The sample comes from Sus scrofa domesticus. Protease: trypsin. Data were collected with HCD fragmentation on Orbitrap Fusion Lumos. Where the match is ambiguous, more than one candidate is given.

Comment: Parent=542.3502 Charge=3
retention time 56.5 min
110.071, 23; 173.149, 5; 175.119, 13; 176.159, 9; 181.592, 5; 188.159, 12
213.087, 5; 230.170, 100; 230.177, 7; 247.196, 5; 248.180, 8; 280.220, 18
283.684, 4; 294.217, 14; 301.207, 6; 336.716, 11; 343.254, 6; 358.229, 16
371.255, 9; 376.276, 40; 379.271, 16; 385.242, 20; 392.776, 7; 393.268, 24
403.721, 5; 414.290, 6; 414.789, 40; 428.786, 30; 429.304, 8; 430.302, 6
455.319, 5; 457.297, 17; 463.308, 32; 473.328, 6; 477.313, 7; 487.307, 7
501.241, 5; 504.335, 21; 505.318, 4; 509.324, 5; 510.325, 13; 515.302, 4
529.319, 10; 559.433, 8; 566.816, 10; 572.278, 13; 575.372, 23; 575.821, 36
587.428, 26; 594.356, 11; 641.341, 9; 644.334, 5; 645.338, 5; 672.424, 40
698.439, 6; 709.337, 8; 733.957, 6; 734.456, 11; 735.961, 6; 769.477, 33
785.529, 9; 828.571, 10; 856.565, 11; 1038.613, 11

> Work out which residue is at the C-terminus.
Lysine (K).

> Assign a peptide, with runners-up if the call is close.
[+229.1629]-K[+229.1629]PTAPPAQK[+229.1629]
Chance of being right: 99%

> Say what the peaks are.
230.170 cleaved tag | 294.217 b1^2 | 336.716 y4^2 | 376.276 y1 | 385.242 y5^2 | 393.268 b3^2 | 428.786 b4^2 | 477.313 b5^2 | 487.307 y2-17 | 504.335 y2 | 559.433 a1 | 575.372 y3 | 587.428 b1 | 672.424 y4 | 769.477 y5 | 785.529 b3 | 828.571 a4 | 856.565 b4 | 1038.613 y8

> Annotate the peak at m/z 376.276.
The ion y1 gives the peak at m/z 376.276; it corresponds to the last residue (K), charge 1+.

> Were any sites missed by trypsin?
None.